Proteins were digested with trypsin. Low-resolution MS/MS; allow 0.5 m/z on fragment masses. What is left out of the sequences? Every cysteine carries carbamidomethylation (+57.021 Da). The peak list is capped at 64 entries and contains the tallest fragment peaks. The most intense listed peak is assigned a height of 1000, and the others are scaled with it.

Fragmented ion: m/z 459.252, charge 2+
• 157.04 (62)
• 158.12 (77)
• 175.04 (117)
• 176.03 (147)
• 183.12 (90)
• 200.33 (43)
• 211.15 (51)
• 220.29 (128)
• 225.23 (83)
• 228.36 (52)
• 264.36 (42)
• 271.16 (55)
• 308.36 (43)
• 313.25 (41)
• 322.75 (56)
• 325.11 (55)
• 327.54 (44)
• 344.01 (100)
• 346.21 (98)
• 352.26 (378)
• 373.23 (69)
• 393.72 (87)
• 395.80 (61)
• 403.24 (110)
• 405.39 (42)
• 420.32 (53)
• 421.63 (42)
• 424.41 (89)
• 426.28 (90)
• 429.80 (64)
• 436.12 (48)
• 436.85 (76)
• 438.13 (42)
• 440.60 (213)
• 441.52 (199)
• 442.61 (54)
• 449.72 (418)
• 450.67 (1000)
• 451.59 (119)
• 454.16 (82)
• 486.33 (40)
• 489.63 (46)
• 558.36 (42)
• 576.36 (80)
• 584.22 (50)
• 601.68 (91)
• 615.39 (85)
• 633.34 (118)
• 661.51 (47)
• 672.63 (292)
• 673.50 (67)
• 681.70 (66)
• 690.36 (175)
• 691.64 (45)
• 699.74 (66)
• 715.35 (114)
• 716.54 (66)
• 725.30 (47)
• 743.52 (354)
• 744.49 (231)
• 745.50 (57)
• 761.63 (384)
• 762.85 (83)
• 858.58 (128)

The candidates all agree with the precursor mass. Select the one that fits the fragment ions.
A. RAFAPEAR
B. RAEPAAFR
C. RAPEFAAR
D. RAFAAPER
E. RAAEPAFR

C. Count of matched b and y ions: 6 for A, 7 for B, 9 for C, 5 for D and 6 for E.

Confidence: 99%
Annotation: 175.04 y1 | 690.36 y6 | 761.63 y7 | 601.68 b5 | 672.63 b6 | 743.52 b7 | 576.36 y5-NH3 | 211.15 b2-NH3 | 308.36 b3-NH3 | 200.33 a2 | 450.67 p-H2O^2